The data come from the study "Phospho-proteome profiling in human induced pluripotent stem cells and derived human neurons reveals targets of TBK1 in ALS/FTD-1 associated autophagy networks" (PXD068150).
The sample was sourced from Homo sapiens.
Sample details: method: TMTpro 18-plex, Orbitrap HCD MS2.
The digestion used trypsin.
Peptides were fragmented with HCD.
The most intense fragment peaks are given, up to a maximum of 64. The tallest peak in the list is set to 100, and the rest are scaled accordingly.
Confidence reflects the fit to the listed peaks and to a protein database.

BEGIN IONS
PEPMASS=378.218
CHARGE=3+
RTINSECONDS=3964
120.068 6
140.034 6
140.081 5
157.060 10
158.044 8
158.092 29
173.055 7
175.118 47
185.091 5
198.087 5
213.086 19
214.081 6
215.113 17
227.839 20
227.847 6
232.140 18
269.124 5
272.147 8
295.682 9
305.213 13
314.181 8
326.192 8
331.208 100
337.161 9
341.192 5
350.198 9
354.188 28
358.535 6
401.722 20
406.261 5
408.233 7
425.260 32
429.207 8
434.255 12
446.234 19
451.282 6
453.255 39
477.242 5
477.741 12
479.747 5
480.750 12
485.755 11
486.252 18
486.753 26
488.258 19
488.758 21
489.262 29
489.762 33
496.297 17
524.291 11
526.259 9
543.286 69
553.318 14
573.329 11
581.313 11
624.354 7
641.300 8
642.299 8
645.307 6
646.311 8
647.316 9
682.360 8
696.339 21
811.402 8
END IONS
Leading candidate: [TMTpro]-ERPDVGR
Certainty: confident
Chemical formula: C41[13C]7H82N14[15N]2O15
Monoisotopic mass: 1131.6321 Da
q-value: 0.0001
Protein's organism: Homo sapiens
Precursor neutral mass: 1131.632 Da
Fragment assignments: 158.09 [y1-NH3]; 175.12 [y1]; 185.09 [internal PD-CO]; 213.09 [internal PD]; 215.11 [y2-NH3]; 232.14 [y2]; 272.15 [y5^2]; 295.68 [b2^2]; 305.21 [cleaved tag]; 314.18 [y3-NH3]; 331.21 [y3]; 341.19 [y6-H2O^2]; 350.20 [y6^2]; 401.72 [b4^2]; 406.26 [a1]; 429.21 [y4-NH3]; 434.26 [b1]; 446.23 [y4]; 526.26 [y5-NH3]; 543.29 [y5]; 573.33 [b2-NH3]; 682.36 [y6-NH3]